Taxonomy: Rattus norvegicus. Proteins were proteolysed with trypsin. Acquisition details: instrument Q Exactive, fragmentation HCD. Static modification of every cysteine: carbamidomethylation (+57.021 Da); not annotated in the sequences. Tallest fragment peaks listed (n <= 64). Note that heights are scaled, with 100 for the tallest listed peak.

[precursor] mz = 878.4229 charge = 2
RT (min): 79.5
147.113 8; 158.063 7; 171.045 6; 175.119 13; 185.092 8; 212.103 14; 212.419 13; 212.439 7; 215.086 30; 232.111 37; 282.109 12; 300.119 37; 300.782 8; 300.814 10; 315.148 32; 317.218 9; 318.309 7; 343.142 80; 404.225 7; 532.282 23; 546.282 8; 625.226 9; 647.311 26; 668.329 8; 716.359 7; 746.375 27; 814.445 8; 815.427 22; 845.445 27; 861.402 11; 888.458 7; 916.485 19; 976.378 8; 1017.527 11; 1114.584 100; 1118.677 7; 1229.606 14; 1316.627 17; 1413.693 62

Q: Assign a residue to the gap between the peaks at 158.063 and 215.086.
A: Observed difference: 57.023. Matching residue: glycine (G). Residue mass: 57.021.

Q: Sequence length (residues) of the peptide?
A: 16 amino acid residues.

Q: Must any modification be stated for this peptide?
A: Yes, record an acetaldehyde adduct on the N-terminus.

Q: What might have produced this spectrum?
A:
- [Delta:H(2)C(2)]-MGQPSDPTAVVDQQTR, 0.85

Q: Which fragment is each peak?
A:
ion	m/z
y1	175.12
y3	404.23
y4	532.28
y5	647.31
y6	746.38
y7	845.45
y8	916.49
y9	1017.53
y10	1114.58
y11	1229.61
y12	1316.63
y13	1413.69
b1	158.06
b2	215.09
b3	343.14
b6-NH3	625.23
a3	315.15
internal PS	185.09
internal PSD-H2O	282.11
internal PSD	300.12

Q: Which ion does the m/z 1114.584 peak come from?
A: The peak at m/z 1114.584 comes from y10, that is, the last 10 residues (PTAVVDQQTR), charge 1+.

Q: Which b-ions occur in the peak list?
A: b1, b2 and b3.

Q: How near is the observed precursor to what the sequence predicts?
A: A theoretical m/z of 878.4202 puts the error at +3.1 ppm.

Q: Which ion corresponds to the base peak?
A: The ion observed at m/z 1114.584 is y10. It represents the last 10 residues (PTAVVDQQTR), charge 1+.